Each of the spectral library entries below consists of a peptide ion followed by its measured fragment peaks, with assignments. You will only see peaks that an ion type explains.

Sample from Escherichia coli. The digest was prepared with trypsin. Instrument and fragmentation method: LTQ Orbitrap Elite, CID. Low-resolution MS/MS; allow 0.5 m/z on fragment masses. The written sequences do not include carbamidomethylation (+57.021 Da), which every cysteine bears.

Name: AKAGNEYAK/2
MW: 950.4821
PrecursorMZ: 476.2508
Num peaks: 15
146.92 30 y1
183.08 11 b2-NH3
200.04 62 b2
218.00 30 y2
253.00 9 b3-H2O
271.03 8 b3
311.05 33 b4-NH3
363.03 6 y3-H2O
381.10 9 y3
571.09 5 b6
681.29 23 y6
682.23 9 y6+i
752.30 100 y7
753.30 36 y7+i
805.28 6 b8
Assignment confidence: 0.99